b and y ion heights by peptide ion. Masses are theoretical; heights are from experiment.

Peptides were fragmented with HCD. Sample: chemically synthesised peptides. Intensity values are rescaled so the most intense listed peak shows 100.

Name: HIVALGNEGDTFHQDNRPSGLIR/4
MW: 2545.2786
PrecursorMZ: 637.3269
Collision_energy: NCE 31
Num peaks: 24
175.1190 39 y1
251.1503 92 b2
350.2187 20 b3
421.2558 18 b4
431.5655 14 y11(3+)
456.7723 100 y8(2+)
514.2708 24 y13(3+)
534.3398 11 b5
554.2751 15 b11(2+)
578.3151 37 y10(2+)
646.8445 36 y11(2+)
671.6559 23 y18(3+)
705.4042 14 b7
709.3506 58 y19(3+)
720.3787 37 y12(2+)
733.0297 27 y20(3+)
766.0525 34 y21(3+)
770.9026 28 y13(2+)
828.4161 25 y14(2+)
856.9268 69 y15(2+)
891.4683 36 b9
978.4695 18 y17(2+)
1006.9803 34 y18(2+)
1063.5223 24 y19(2+)

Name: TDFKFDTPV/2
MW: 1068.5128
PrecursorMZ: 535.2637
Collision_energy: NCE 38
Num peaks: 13
118.0863 2 y1
215.1390 100 y2
217.0819 21 b2
316.1867 3 y3
364.1503 9 b3
377.6740 1 b6(2+)
492.2453 9 b4
578.2820 1 y5
639.3137 8 b5
706.3770 1 y6
754.3406 5 b6
853.4454 1 y7
855.3883 4 b7

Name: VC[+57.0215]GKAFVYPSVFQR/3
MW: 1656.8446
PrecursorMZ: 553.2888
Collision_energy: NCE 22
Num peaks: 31
175.1190 1 y1
225.6266 1 y3(2+)
260.1064 7 b2
275.1608 1 y4(2+)
303.1775 1 y2
317.1278 1 b3
332.1678 1 b6(2+)
367.2032 100 y6(2+)
381.7020 8 b7(2+)
445.2228 1 b4
448.7349 24 y7(2+)
450.2459 14 y3
463.2336 30 b8(2+)
498.2691 1 y8(2+)
511.7600 3 b9(2+)
516.2599 1 b5
549.3143 8 y4
555.2761 2 b10(2+)
604.8102 1 b11(2+)
636.3464 19 y5
663.3283 5 b6
671.3693 1 y11(2+)
678.3445 1 b12(2+)
699.8801 15 y12(2+)
733.3992 92 y6
762.3967 32 b7
779.8954 12 y13(2+)
896.4625 6 y7
925.4600 32 b8
995.5309 1 y8
1109.5448 1 b10

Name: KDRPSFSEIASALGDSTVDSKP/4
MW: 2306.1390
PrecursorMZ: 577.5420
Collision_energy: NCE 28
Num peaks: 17
116.0706 50 y1
244.1656 10 y2
331.1976 14 y3
367.1900 10 y7(2+)
446.2245 27 y4
474.2327 10 b8(2+)
509.7562 12 y10(2+)
530.7747 17 b9(2+)
545.2930 31 y5
566.2933 26 b10(2+)
609.8093 48 b11(2+)
645.3279 100 b12(2+)
646.3406 33 y6
701.8699 21 b13(2+)
730.3806 13 b14(2+)
787.8941 26 b15(2+)
905.4211 36 y9

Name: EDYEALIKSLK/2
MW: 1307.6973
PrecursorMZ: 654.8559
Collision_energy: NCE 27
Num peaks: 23
147.1128 28 y1
245.0768 41 b2
260.1969 7 y2
347.2289 36 y3
386.7682 6 y7(2+)
408.1401 19 b3
451.2895 6 y8(2+)
475.3239 37 y4
532.8212 100 y9(2+)
537.1827 15 b4
588.4079 48 y5
590.3346 27 y10(2+)
608.2198 17 b5
701.4920 56 y6
721.3039 22 b6
772.5291 84 y7
834.3880 8 b7
901.5717 52 y8
962.4829 2 b8
1049.5150 8 b9
1064.6350 27 y9
1162.5990 8 b10
1179.6620 3 y10

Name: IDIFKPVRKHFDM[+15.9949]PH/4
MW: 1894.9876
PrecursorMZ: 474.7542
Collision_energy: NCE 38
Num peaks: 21
156.0768 87 y1
229.1183 63 b2
253.1295 100 y2
342.2024 3 b3
400.1632 16 y6(2+)
400.1649 16 y3
427.2170 5 y10(3+)
469.9153 5 y11(3+)
489.2708 4 b4
515.1918 8 y4
518.9381 3 y12(3+)
542.2613 2 y8(2+)
591.7955 4 y9(2+)
594.9751 6 y14(3+)
640.3218 91 y10(2+)
662.2603 8 y5
704.3693 15 y11(2+)
777.9036 15 y12(2+)
799.3192 5 y6
927.4141 2 y7
1279.6365 2 y10

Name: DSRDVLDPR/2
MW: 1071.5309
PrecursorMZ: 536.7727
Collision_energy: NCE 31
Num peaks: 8
175.1190 4 y1
272.1717 100 y2
359.1674 1 b3
474.1943 1 b4
479.2592 1 y8(2+)
573.2627 1 b5
686.3468 14 b6
801.3737 75 b7